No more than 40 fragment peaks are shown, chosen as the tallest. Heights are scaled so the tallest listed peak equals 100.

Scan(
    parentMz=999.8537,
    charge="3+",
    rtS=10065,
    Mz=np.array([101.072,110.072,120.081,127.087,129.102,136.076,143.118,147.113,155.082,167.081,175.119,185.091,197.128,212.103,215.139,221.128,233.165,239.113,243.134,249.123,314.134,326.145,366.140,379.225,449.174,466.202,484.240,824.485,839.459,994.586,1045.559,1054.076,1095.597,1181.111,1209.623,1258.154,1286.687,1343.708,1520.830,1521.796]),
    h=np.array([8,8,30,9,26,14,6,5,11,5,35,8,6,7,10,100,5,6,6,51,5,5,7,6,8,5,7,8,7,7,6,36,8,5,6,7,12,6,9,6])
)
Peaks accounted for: {"221.128": "a2", "249.123": "b2", "1054.076": "y18++", "175.119": "y1", "120.081": "Imm-F", "136.076": "Imm-Y", "155.082": "internal-GP", "127.087": "internal-GP-CO", "1520.830": "y13", "101.072": "Imm-Q", "824.485": "y6", "994.586": "y8", "212.103": "internal-GPG", "1045.559": "y18-NH3++", "326.145": "internal-PGGN"}
Proposed peptide: TFIGPGGNM(+15.99)PGYLRPETAQGIFLNFKR [uncertain, 60%]
Observed mass: 2996.539 Da

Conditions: Sample from Homo sapiens. The sample: strain: HUVEC (primary human umbilical vein endothelial cells); material: endothelial cells; extract: cytoplasmic protein fraction; treatment: untreated control; method: Q Exactive, data-dependent acquisition, label-free. For digestion, trypsin was used. Fragmented using HCD.